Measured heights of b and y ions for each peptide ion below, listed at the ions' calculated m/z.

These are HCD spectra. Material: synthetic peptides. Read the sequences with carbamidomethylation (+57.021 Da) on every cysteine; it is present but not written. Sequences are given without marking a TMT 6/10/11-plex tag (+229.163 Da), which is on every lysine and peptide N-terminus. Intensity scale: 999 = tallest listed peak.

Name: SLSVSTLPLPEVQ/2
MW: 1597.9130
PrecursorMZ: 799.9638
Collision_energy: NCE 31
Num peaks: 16
147.076 200 y1
246.145 450 y2
317.202 20 b1
375.187 20 y3
430.286 40 b2
472.240 999 y4
517.318 60 b3
585.324 20 y5
616.387 110 b4
682.377 120 y6
703.419 80 b5
804.466 250 b6
917.551 539 b7
1014.603 50 b8
1127.687 320 b9
1353.783 30 b11

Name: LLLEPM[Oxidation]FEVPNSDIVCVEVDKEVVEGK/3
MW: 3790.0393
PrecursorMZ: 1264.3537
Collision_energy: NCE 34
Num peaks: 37
343.254 258 b1
376.276 103 y1
433.297 190 y2
456.338 344 b2
562.340 138 y3
569.422 362 b3
623.892 310 y7++
661.408 103 y4
681.406 52 y8++
698.465 999 b4
730.940 52 y9++
760.477 86 y5
844.995 34 y11++
889.519 86 y6
925.011 103 y12++
942.553 52 b6
974.545 69 y13++
1031.087 138 y14++
1088.600 52 y15++
1089.622 52 b7
1132.116 34 y16++
1218.664 138 b8
1237.664 655 y18++
1246.777 121 y7
1287.198 103 y19++
1317.733 224 b9
1351.720 34 y20++
1361.804 103 y8
1460.872 69 y9
1516.292 103 b22++
1547.298 138 y23++
1589.915 86 y10
1615.860 17 b12
1688.984 34 y11
1730.887 17 b13
1849.014 86 y12
1948.083 52 y13

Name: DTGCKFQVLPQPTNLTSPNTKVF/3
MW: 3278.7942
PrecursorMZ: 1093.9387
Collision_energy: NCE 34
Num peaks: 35
345.197 100 b1
446.245 30 b2
467.782 20 y6++
503.266 10 b3
510.781 50 b5++
584.315 130 b6++
622.413 70 y3
648.345 999 b7++
663.297 20 b4
675.385 20 y10++
697.879 849 b8++
723.460 60 y4
754.421 729 b9++
774.435 40 y12++
802.947 30 b10++
837.503 20 y5
866.976 170 b11++
886.991 20 y14++
934.556 290 y6
966.027 10 b13++
1020.555 30 b5
1021.588 140 y7
1023.048 20 b14++
1079.590 20 b15++
1122.636 130 y8
1167.623 30 b6
1235.720 30 y9
1295.682 70 b7
1349.763 30 y10
1394.750 90 b8
1450.810 10 y11
1507.834 90 b9
1547.863 70 y12
1732.946 10 b11
1772.974 20 y14

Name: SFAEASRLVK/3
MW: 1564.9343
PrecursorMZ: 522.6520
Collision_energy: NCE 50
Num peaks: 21
317.202 629 b1
372.768 20 y4++
376.276 929 y1
416.284 20 y5++
451.803 80 y6++
464.271 839 b2
475.344 619 y2
489.764 100 b7++
535.308 889 b3
551.843 20 y8++
588.428 340 y3
595.840 10 b9++
625.377 20 y9++
664.350 999 b4
735.387 330 b5
822.419 180 b6
831.561 10 y5
1031.641 20 y7
1091.605 20 b8
1102.678 20 y8
1190.673 10 b9

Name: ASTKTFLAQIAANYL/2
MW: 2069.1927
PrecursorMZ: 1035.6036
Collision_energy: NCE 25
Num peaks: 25
295.165 40 y2
301.207 20 b1
409.208 20 y3
480.245 20 y4
551.282 40 y5
604.376 50 b7++
639.895 60 b8++
664.366 30 y6
703.924 330 b9++
760.466 619 b10++
792.425 20 y7
795.985 769 b11++
831.503 789 b12++
863.462 20 y8
885.504 10 y14++
888.525 999 b13++
947.593 40 b5
970.056 889 b14++
1094.661 30 b6
1207.745 70 b7
1278.782 80 b8
1406.841 60 b9
1519.925 70 b10
1590.962 30 b11
1661.999 20 b12

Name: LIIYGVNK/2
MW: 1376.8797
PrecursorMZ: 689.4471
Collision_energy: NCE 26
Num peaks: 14
343.254 709 b1
376.276 100 y1
456.338 759 b2
490.319 280 y2
569.422 769 b3
589.387 100 y3
646.409 609 y4
732.486 480 b4
789.507 80 b5
809.472 999 y5
888.576 150 b6
922.556 769 y6
1002.619 80 b7
1035.640 659 y7

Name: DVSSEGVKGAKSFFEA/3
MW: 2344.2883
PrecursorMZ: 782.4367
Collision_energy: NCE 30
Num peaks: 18
345.197 785 b1
444.266 357 b2
531.298 571 b3
618.330 143 b4
630.864 642 b8++
659.374 178 b9++
694.893 143 b10++
721.924 535 y9++
747.372 571 b5
771.458 143 y10++
799.969 999 y11++
804.394 250 b6
864.490 178 y12++
903.462 178 b7
908.006 214 y13++
951.522 464 y14++
1001.057 500 y15++
1085.583 428 y8

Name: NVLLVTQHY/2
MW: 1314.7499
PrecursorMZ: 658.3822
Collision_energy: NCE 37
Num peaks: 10
182.081 50 y1
319.140 440 y2
344.213 170 b1
443.282 380 b2
548.246 30 y4
556.366 709 b3
669.450 999 b4
768.518 509 b5
869.566 310 b6
997.624 180 b7